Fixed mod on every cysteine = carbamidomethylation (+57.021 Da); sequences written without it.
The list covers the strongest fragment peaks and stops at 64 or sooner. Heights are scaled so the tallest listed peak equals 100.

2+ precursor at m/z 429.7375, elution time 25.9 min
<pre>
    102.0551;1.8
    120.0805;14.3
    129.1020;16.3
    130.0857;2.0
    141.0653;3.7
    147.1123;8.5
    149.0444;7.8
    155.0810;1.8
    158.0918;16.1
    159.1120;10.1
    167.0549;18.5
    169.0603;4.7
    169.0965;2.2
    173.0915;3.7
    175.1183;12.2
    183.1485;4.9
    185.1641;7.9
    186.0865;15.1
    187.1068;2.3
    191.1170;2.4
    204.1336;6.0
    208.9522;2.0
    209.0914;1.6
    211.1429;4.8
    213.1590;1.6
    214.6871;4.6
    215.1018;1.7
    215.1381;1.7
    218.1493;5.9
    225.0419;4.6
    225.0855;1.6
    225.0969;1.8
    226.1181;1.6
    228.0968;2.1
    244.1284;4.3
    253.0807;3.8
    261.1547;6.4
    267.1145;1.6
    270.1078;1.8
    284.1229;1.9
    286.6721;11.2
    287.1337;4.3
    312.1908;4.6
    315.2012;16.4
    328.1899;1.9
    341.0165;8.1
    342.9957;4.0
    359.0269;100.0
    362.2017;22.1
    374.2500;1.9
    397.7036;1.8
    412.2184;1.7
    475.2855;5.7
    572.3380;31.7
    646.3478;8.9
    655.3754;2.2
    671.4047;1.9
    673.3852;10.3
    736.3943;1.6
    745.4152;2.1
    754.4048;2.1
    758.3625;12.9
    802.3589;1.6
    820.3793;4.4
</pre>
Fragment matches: 147.11 y1; 261.15 y2; 362.20 y3; 475.29 y4; 572.34 y5; 286.67 y5^2+; 673.39 y6; 186.09 b2; 287.13 b3; 129.10 y1-H2O; 130.09 y1-NH3; 244.13 y2-NH3; 655.38 y6-H2O; 328.19 y6-H2O^2+; 169.06 b2-NH3; 270.11 b3-NH3; 158.09 a2; 312.19 TPI internal
Top candidate: NATPITNK - 0.99
Formula: C36H63N11O13
Theoretical neutral mass: 857.4607 Da
Matched intensity: 35%
Order not fixed by the main ion series: N1-A2

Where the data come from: Protein digestion was performed with trypsin. Data were collected on Q Exactive HF.